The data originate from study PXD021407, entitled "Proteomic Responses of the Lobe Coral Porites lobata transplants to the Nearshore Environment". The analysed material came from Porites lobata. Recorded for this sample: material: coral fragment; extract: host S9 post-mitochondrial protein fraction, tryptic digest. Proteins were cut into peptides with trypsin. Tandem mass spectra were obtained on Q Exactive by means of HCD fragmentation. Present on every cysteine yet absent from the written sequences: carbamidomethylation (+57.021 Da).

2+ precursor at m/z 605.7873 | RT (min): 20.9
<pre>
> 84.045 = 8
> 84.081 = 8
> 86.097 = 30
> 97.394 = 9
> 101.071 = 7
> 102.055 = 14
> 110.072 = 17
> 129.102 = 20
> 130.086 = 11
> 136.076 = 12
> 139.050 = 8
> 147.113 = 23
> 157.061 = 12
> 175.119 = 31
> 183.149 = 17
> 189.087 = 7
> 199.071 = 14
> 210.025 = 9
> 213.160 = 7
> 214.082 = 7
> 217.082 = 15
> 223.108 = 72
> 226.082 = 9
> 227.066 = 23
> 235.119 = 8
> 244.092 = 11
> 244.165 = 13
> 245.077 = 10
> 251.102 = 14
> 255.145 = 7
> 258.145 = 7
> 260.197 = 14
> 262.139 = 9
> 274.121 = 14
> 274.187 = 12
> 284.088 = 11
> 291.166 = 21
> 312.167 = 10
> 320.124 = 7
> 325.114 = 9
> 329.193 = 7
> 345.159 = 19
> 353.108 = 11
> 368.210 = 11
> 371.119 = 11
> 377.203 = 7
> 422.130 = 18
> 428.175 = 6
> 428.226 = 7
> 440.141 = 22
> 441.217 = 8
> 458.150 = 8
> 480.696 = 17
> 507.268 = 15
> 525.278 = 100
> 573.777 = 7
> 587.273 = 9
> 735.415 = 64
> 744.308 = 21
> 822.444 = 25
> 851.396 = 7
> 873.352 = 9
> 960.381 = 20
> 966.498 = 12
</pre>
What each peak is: 84.045 is imm. E-H2O | 84.081 is imm. K-NH3 | 86.097 is imm. L/I | 102.055 is a1+ | 110.072 is imm. H | 129.102 is y1-H2O+ | 130.086 is y1-NH3+ | 147.113 is y1+ | 217.082 is a2+ | 227.066 is b2-H2O+ | 235.119 is internal-PH | 245.077 is b2+ | 284.088 is b3-H2O+ | 291.166 is y3+ | 368.210 is y7++ | 371.119 is b4-H2O+ | 428.226 is y4+ | 458.150 is b5-H2O+ | 507.268 is y5-H2O+ | 525.278 is y5+ | 735.415 is y7+ | 822.444 is y8+ | 966.498 is y10+
First choice: EDGSSPIPHGSK, 99%
Modified residues: none; Mass error: -2.1 ppm; Explained intensity: 47%; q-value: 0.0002; Source protein: 1,4-alpha-glucan branching enzyme (PLOB_00008577, A0ABN8QRE4); Protein's organism: Porites lobata; Measured neutral mass: 1209.560 Da; Residues the ladder does not order: E1-D2, G3-S4, P6-I7, G10-S11